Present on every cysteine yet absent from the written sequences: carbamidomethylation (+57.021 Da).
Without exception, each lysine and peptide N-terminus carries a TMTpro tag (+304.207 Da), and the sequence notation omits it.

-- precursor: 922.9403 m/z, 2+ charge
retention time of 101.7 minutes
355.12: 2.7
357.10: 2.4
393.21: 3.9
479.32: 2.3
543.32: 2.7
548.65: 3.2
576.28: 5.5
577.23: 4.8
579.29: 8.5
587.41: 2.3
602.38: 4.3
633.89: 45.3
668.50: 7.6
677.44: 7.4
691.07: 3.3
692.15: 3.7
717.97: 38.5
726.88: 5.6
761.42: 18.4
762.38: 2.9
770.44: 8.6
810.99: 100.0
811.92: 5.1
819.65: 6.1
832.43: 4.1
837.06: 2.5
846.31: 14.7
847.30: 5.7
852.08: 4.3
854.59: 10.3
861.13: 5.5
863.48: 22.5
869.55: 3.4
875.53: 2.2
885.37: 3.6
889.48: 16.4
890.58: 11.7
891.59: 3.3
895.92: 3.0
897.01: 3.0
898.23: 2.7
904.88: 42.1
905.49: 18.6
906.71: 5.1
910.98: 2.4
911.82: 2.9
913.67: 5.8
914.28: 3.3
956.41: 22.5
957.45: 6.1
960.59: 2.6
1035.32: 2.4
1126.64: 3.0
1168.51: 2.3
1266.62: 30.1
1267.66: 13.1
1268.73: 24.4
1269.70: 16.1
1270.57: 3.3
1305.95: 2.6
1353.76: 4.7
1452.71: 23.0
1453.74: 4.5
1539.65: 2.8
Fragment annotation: y4 393.21; y6 579.29; b5 885.37; y9 889.48; y9 iso1 890.58; b6 956.41; b6 iso1 957.45; y10 960.59; b9 1266.62; b9 iso1 1267.66; b10 1353.76; b11 1452.71; b11 iso1 1453.74; b12 1539.65
Putative peptide: M[Oxidation]SGECAPNVSVSVST
Certainty: high, 90%
Chemical formula: C68[13C]7H126N18[15N]2O29S2 | Share of listed intensity explained: 23% | Bonds covered: 6 of 14 | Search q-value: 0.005 | Taxon: Homo sapiens | Precursor neutral mass: 1843.866 Da | Cleavage: one end was not made by the enzyme

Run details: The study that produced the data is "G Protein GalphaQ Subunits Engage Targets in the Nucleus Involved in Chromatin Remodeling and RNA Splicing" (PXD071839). The sample material stems from Homo sapiens. Digest: trypsin. The measurements used Orbitrap Fusion as the mass spectrometer and CID for fragmentation. Expect fragment mass errors of up to 0.5 m/z.